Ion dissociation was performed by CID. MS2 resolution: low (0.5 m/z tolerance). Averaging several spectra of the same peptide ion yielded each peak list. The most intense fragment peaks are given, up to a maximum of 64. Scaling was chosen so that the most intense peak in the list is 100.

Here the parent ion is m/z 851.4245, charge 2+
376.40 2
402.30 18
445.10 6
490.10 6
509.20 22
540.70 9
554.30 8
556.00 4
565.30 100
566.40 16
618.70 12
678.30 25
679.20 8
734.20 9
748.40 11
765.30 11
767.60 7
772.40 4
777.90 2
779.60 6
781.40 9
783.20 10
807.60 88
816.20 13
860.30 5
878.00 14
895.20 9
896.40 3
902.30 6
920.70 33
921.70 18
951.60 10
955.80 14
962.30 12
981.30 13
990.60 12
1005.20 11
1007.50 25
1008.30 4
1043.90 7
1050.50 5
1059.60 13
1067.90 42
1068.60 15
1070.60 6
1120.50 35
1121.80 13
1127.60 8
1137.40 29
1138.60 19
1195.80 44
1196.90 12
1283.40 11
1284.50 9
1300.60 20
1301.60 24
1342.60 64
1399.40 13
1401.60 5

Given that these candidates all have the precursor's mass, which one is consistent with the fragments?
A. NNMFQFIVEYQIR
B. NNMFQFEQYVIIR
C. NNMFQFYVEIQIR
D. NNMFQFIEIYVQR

It's D: NNMFQFIEIYVQR. Looking at matched b and y ions, we get 6 for A, 5 for B, 4 for C and 12 for D.

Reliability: 99%
Peak identities:
- 402.30: y(3)
- 490.10: b(4)-NH3
- 565.30: y(4)
- 566.40: y(4) isotope
- 678.30: y(5)
- 679.20: y(5) isotope
- 765.30: b(6)-NH3
- 807.60: y(6)
- 895.20: b(7)
- 920.70: y(7)
- 921.70: y(7) isotope
- 1007.50: b(8)-NH3
- 1050.50: y(8)-NH3
- 1067.90: y(8)
- 1120.50: b(9)-NH3
- 1137.40: b(9)
- 1138.60: b(9) isotope
- 1195.80: y(9)
- 1196.90: y(9) isotope
- 1300.60: b(10)
- 1342.60: y(10)